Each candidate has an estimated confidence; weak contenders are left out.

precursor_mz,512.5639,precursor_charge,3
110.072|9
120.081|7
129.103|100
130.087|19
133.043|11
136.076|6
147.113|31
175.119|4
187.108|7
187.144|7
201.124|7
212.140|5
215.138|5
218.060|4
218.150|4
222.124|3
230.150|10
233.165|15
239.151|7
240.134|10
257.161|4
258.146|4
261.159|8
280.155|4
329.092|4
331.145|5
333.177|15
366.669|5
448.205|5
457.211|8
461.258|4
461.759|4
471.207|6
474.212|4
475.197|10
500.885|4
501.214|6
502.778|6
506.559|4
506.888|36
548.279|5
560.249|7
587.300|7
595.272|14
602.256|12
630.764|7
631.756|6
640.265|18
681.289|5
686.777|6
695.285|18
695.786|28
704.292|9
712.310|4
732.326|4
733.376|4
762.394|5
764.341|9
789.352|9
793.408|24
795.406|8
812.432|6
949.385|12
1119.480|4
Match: KQC[+57.0215]GIC[+57.0215]GHFDGEK, 0.50 or KQC[+57.0215]GLC[+57.0215]GHFDGEK, 0.50
Leucine and isoleucine cannot be told apart here.
Precursor neutral mass: 1534.670 Da
Interpreted peaks, assuming the first:
110.072|9 <H immonium>
120.081|7 <F immonium>
129.103|100 <y1-H2O+>
130.087|19 <y1-NH3+>
133.043|11 <C(cam) immonium>
136.076|6 <none>
147.113|31 <y1+>
175.119|4 <none>
187.108|7 <none>
187.144|7 <none>
201.124|7 <none>
212.140|5 <none>
215.138|5 <none>
218.060|4 <int C[+57.0215]G>
218.150|4 <none>
222.124|3 <none>
230.150|10 <none>
233.165|15 <none>
239.151|7 <b2-H2O+>
240.134|10 <b2-NH3+>
257.161|4 <b2+>
258.146|4 <y2-H2O+>
261.159|8 <none>
280.155|4 <none>
329.092|4 <none>
331.145|5 <int C[+57.0215]GI>
333.177|15 <y3+>
366.669|5 <y6++>
448.205|5 <y4+>
457.211|8 <none>
461.258|4 <none>
461.759|4 <none>
471.207|6 <b8++>
474.212|4 <b4+>
475.197|10 <y8++>
500.885|4 <none>
501.214|6 <none>
502.778|6 <none>
506.559|4 <p-H2O+++>
506.888|36 <p-NH3+++>
548.279|5 <none>
560.249|7 <y10++>
587.300|7 <b5+>
595.272|14 <y5+>
602.256|12 <b10++>
630.764|7 <b11++>
631.756|6 <y11-NH3++>
640.265|18 <y11++>
681.289|5 <none>
686.777|6 <b12-NH3++>
695.285|18 <b12++>
695.786|28 <y12-NH3++>
704.292|9 <y12++>
712.310|4 <none>
732.326|4 <y6+>
733.376|4 <none>
762.394|5 <none>
764.341|9 <none>
789.352|9 <y7+>
793.408|24 <none>
795.406|8 <none>
812.432|6 <none>
949.385|12 <y8+>
1119.480|4 <y10+>

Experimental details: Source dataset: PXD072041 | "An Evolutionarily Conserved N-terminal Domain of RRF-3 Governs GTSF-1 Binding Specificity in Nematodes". Organisms in this study: Caenorhabditis briggsae and Pristionchus pacificus. The sample: material: whole animals (gravid adults); genotype: wild type; treatment: IgG control (rabbit IgG); time: adult; extract: immunoprecipitation. The sample was digested using trypsin. Precursors were fragmented using HCD; instrument: Q Exactive Plus.